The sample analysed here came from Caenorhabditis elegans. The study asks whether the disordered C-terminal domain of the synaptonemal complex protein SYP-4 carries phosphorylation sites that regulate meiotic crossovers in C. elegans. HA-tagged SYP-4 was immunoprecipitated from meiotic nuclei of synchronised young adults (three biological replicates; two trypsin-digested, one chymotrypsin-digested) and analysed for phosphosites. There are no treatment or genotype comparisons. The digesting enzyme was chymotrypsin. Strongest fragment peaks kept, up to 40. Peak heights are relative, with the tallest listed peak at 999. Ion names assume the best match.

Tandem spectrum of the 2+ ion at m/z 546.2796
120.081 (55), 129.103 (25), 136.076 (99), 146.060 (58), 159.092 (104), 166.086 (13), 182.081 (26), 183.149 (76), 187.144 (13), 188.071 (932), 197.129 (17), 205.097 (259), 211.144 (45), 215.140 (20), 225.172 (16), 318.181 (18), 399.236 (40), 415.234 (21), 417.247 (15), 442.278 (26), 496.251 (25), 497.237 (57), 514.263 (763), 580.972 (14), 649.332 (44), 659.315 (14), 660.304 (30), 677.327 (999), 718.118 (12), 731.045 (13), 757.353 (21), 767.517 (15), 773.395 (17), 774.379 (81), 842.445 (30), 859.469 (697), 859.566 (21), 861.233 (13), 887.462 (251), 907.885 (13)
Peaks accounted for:
y1: 205.10
y2: 318.18
y3: 415.23
b3: 399.24
b4: 514.26
b5: 677.33
b6: 774.38
b7: 887.46
b4-H2O: 496.25
b4-NH3: 497.24
b5-H2O: 659.32
b5-NH3: 660.30
b6-NH3: 757.35
a5: 649.33
a7: 859.47
int. PI-CO: 183.15
int. PI: 211.14
imm. Y: 136.08
imm. W: 159.09
Likeliest peptide: RIEDYPIW (prob. 99%)
PTMs: none
Chemical formula: C52H74N12O14
Matched intensity: 73%